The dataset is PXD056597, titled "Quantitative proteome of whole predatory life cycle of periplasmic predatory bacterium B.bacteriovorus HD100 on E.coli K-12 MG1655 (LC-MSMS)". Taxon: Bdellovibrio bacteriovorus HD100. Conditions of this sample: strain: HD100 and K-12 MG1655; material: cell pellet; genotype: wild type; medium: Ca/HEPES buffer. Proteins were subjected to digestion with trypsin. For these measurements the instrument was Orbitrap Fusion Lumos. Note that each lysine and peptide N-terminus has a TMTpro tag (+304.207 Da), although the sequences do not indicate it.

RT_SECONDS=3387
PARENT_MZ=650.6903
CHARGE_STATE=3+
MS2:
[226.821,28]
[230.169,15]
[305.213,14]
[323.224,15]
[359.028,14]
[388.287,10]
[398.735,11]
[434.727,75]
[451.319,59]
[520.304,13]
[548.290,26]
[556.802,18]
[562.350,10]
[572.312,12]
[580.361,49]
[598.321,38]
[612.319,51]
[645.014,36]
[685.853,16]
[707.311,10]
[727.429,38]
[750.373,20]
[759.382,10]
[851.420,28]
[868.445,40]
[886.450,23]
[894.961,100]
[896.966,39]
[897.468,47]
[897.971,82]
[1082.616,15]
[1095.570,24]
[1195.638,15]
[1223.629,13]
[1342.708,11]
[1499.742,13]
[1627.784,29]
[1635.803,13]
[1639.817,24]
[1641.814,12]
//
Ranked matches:
#1 RYEDLNQFEK [0.99]
Modified residues: only the fixed ones
Elemental formula: C75[13C]14H138N18[15N]4O26
Calculated mass: 1949.0504 Da
Precursor mass error: -0.7 ppm
Intensity explained: 48%
Backbone bonds with an ion: 5 of 9
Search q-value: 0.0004
Precursor neutral mass: 1949.049 Da
Peak labels: 305.213 whole tag | 434.727 b4++ | 451.319 y1 | 548.290 b6++ | 562.350 y2-H2O | 580.361 y2 | 612.319 b7++ | 645.014 precursor-NH3+++ | 685.853 b8++ | 727.429 y3 | 750.373 b9++ | 851.420 b4-NH3 | 868.445 b4 | 1082.616 y6 | 1095.570 b6 | 1195.638 a7 | 1223.629 b7 | 1499.742 b9